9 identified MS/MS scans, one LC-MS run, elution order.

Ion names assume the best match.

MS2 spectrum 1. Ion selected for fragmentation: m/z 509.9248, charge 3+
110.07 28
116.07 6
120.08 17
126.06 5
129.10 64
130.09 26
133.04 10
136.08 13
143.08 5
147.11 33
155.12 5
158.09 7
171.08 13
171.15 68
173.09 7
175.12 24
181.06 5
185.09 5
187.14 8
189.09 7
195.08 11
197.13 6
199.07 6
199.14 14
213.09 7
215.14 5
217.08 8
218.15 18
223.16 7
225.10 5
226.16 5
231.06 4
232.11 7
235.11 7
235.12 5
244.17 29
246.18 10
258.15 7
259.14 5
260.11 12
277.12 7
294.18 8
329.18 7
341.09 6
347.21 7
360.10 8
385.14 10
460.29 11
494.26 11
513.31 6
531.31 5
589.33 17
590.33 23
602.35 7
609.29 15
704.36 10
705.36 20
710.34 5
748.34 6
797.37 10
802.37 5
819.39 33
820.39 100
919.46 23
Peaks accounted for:
147.11,y1 +K
218.15,y2 +A
494.26,y4 +FE
609.29,y5 +D
710.34,y6 +T
797.37,y7 +S
531.31,b5
602.35,b6 +A
129.10,y1-H2O
130.09,y1-NH3
329.18,y3-H2O
513.31,b5-H2O
120.08,imm(F)
Potential peptides:
  KITSTAESTDFEAK	0.99
PTMs: none | Species: Mus musculus | Neutral mass: 1526.753 Da

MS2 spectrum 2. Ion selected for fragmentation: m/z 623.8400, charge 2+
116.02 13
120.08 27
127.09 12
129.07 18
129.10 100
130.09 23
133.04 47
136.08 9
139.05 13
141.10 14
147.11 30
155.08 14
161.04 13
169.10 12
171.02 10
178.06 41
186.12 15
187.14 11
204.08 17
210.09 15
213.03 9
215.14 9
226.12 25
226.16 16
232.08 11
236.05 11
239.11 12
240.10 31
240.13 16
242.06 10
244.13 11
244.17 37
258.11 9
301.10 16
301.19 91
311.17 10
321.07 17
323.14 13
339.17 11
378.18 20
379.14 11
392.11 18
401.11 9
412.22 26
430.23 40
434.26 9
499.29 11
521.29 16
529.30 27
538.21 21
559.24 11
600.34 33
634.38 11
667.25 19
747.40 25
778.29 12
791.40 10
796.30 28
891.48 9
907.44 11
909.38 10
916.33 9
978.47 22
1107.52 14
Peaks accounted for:
147.11,y1 +K
434.26,y4 +SSL
521.29,y5 +S
634.38,y6 +L
891.48,y8 +EQ
129.10,y1-H2O
130.09,y1-NH3
239.11,b2-H2O
240.10,b2-NH3
339.17,b3-NH3
Potential peptides:
  QQVEQLSSSLK	0.90
PTMs: none | Species: Mus musculus | Neutral mass: 1245.665 Da

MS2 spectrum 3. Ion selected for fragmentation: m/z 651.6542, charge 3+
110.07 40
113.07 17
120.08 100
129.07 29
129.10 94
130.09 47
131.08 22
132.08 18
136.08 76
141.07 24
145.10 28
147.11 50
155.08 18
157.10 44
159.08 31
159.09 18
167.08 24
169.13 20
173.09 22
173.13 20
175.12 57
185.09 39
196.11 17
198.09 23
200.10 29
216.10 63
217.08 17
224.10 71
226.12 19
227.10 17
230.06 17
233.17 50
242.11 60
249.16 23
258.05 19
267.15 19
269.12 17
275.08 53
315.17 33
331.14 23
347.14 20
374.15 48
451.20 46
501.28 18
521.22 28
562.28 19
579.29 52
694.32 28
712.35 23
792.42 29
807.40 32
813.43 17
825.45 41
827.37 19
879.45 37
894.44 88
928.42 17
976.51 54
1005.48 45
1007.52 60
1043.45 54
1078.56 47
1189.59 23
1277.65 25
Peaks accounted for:
175.12,y1 +R
792.42,y8
879.45,y9 +S
976.51,y10 +P
275.08,b2 +C[Carbamidomethyl]N
374.15,b3 +V
521.22,b4 +F
258.05,b2-NH3
120.08,imm(F)
Potential peptides:
  C[Carbamidomethyl]NVFLQQSPSGSSATTLR	0.90
PTMs: carbamidomethylation on C1 | Species: Mus musculus | Neutral mass: 1951.941 Da

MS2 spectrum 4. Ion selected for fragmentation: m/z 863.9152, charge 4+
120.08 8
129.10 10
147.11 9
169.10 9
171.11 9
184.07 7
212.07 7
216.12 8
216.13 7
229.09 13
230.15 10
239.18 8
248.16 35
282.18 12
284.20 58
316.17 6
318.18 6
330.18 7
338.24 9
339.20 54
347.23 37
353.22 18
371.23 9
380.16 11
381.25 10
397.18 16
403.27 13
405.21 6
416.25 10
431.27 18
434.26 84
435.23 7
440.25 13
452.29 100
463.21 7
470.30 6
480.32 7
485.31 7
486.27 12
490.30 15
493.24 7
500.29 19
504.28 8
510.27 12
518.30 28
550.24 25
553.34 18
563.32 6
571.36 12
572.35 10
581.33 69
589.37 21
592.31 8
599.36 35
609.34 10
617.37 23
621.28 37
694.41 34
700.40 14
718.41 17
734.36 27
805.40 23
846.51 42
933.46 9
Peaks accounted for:
463.21,y3 +C[Carbamidomethyl]QR
550.24,y4 +S
621.28,y5 +A
734.36,y6 +L
805.40,y7 +A
933.46,y8 +Q
229.09,b2 +NN
397.18,b4 +PA
510.27,b5 +I
609.34,b6 +V
212.07,b2-NH3
380.16,b4-NH3
493.24,b5-NH3
592.31,b6-NH3
Potential peptides:
  NNPAIVVIGNNGQINYDHQNDGATQALASC[Carbamidomethyl]QR	0.90
PTMs: carbamidomethylation on C30 | Species: Mus musculus | Neutral mass: 3451.632 Da

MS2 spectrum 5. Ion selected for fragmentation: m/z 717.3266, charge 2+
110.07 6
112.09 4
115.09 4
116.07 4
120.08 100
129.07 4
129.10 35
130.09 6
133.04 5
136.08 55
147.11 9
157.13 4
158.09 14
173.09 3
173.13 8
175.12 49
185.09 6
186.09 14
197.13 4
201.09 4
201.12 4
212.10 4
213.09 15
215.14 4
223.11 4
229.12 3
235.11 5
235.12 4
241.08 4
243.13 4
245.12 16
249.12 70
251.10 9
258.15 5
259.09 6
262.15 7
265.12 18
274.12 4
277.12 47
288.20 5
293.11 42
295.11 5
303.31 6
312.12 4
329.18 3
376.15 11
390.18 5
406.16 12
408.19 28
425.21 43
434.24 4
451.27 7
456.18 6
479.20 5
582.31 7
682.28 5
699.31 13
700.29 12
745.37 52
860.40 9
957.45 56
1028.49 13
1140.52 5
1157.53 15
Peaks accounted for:
175.12,y1 +R
288.20,y2 +L
451.27,y3 +Y
582.31,y4 +M
745.37,y5 +Y
860.40,y6 +D
957.45,y7 +P
1028.49,y8 +A
1157.53,y9 +E
277.12,b2 +FE
406.16,b3 +E
158.09,y1-NH3
434.24,y3-NH3
249.12,a2
173.09,internal EA-CO
185.09,internal PD-CO
201.09,internal EA
213.09,internal PD
241.08,internal EE-H2O
259.09,internal EE
295.11,internal YM
376.15,internal PDY
112.09,imm(R-NH3)
120.08,imm(F)
136.08,imm(Y)
Potential peptides:
  FEEAPDYMYLR	0.99
PTMs: none | Species: Mus musculus | Neutral mass: 1432.639 Da

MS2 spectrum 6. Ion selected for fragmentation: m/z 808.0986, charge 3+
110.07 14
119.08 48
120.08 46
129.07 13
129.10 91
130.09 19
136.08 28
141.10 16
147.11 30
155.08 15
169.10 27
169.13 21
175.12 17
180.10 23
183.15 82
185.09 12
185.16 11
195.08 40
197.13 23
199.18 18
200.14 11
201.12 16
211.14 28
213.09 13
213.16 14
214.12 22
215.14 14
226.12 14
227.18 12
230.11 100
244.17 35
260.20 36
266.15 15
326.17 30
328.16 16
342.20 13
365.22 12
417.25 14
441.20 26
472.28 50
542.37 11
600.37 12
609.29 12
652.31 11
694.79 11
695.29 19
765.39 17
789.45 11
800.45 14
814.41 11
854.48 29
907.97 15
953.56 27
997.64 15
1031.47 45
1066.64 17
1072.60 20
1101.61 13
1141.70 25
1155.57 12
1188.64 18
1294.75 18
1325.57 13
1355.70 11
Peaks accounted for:
147.11,y1 +K
260.20,y2 +L
472.28,y4 +PD
600.37,y5 +K
800.45,y7 +EA
1101.61,y10 +STI
1188.64,y11 +S
907.97,y17++
230.11,b2 +TQ
129.10,y1-H2O
130.09,y1-NH3
213.09,b2-NH3
266.15,internal PAP
326.17,internal PVE
365.22,internal PAPV
441.20,internal PVED
609.29,internal PAPVED
Potential peptides:
  TQPIPAPVEDSVSSTIEAKPDLK	0.90
PTMs: none | Species: Mus musculus | Neutral mass: 2421.274 Da
Looks chimeric with: RLVGQGATAVLLDVPDSEGEAQAK [z=3] - y4 417.25, b9 854.48, b10 953.56, y10 1031.47, b11 1066.64, b13 1294.75

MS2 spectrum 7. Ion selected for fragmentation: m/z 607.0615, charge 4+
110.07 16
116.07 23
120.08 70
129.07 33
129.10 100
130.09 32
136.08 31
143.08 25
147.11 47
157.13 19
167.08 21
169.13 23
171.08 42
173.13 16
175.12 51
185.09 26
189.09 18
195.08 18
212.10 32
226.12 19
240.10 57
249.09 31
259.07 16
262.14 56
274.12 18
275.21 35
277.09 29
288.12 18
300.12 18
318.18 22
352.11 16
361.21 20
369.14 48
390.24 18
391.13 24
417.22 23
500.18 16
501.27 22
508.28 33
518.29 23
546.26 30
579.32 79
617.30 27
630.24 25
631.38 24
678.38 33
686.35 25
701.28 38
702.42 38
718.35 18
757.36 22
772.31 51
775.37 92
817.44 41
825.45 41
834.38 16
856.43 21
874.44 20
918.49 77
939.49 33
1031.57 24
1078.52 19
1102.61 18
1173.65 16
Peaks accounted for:
175.12,y1 +R
417.22,y3 +QN
546.26,y4 +E
617.30,y5 +A
718.35,y6 +T
775.37,y7 +G
874.44,y8 +V
189.09,b2 +ST
757.36,y7-H2O
856.43,y8-H2O
171.08,b2-H2O
300.12,b3-H2O
110.07,imm(H)
Potential peptides:
  STEPC[Carbamidomethyl]AHLLVSSIGVVGTAEQNR	0.90
PTMs: carbamidomethylation on C5 | Neutral mass: 2424.217 Da

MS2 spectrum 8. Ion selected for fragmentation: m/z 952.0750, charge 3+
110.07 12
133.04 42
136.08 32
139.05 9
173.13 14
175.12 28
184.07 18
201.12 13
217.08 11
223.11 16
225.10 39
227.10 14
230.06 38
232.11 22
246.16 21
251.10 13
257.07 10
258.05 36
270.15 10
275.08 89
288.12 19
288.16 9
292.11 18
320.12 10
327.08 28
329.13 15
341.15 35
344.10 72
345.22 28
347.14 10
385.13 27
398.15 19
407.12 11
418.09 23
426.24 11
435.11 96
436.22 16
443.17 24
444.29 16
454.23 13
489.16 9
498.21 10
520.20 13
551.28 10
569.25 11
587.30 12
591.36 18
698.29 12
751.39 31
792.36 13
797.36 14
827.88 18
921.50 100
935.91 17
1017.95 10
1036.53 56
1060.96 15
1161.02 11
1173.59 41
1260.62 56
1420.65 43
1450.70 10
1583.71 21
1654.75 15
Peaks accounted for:
175.12,y1 +R
246.16,y2 +A
345.22,y3 +V
444.29,y4 +V
591.36,y5 +F
751.39,y6 +C[Carbamidomethyl]
921.50,y8 +GL
1036.53,y9 +D
1173.59,y10 +H
587.30,y10++
1260.62,y11 +S
1420.65,y12 +C[Carbamidomethyl]
1583.71,y13 +Y
792.36,y13++
1654.75,y14 +A
827.88,y14++
935.91,y16++ +SE
1060.96,y18++ +SY
1161.02,y20++ +SL
275.08,b2 +C[Carbamidomethyl]N
435.11,b3 +C[Carbamidomethyl]
257.07,b2-H2O
258.05,b2-NH3
418.09,b3-NH3
133.04,a1
407.12,a3
173.13,internal SL-CO
201.12,internal SL
217.08,internal SE
223.11,internal SY-CO
225.10,internal SH
251.10,internal SY
270.15,internal SLS-H2O
288.12,internal SEA
288.16,internal SLS
329.13,internal C[Carbamidomethyl]VS-H2O
347.14,internal C[Carbamidomethyl]VS
385.13,internal C[Carbamidomethyl]SH
110.07,imm(H)
136.08,imm(Y)
Potential peptides:
  C[Carbamidomethyl]NC[Carbamidomethyl]VSLSYSEAYC[Carbamidomethyl]SHDGLC[Carbamidomethyl]FVVAR	0.99
PTMs: carbamidomethylation on C1, carbamidomethylation on C3, carbamidomethylation on C13 and carbamidomethylation on C19 | Species: Mus musculus | Neutral mass: 2853.203 Da

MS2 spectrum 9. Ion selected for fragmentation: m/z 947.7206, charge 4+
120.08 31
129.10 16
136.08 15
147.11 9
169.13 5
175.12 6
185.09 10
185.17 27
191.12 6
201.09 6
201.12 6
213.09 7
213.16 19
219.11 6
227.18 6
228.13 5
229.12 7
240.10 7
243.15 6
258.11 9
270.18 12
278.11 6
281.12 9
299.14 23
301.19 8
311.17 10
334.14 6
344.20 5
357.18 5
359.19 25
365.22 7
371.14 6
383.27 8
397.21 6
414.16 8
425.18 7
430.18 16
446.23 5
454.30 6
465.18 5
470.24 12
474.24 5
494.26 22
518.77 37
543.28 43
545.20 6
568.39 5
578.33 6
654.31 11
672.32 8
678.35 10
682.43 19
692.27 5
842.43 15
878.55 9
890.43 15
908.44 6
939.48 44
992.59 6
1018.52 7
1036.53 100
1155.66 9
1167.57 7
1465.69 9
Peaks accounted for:
147.11,y1 +K
359.19,y3 +PD
446.23,y4 +S
543.28,y5 +P
672.32,y6 +E
842.43,y8 +GI
939.48,y9 +P
470.24,y9++
1036.53,y10 +P
518.77,y10++
1167.57,y11 +M
1465.69,y14 +PSN
213.16,b2 +LV
568.39,b5 +LNK
682.43,b6 +N
878.55,b8 +PV
992.59,b9 +N
1155.66,b10 +Y
578.33,b10++
129.10,y1-H2O
654.31,y6-H2O
1018.52,y10-H2O
185.17,a2
185.09,internal PS
191.12,internal FA-CO
201.09,internal AE
201.12,internal EV-CO
213.09,internal DP
219.11,internal FA
228.13,internal LN
229.12,internal EV
240.10,internal EQ-H2O
243.15,internal NK
258.11,internal EQ
278.11,internal NY
281.12,internal PSN-H2O
299.14,internal PSN
311.17,internal NPV
334.14,internal AFD
357.18,internal VEQ
365.22,internal PPGI
397.21,internal PGIE
414.16,internal DPSN
425.18,internal NYF
430.18,internal PSNM
465.18,internal MAFD
474.24,internal PVNY
494.26,internal PPGIE
120.08,imm(F)
136.08,imm(Y)
Potential peptides:
  LVLNKNPVNYFAEVEQMAFDPSNMPPGIEPSPDK	0.90
PTMs: none | Species: Mus musculus | Neutral mass: 3786.853 Da

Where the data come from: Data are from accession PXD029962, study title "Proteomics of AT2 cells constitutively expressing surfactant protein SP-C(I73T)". The sample was prepared from Mus musculus. Experimental condition: strain: C57BL/6J; material: isolated lung alveolar type 2 cells; genotype: Sftpc I73T knock-in with Emc3 deletion in AT2 cells (I73T/CreERT;Emc3 flox/flox). The peptides come from proteins digested with trypsin. The spectra come from Q Exactive HF, and fragmentation was by HCD.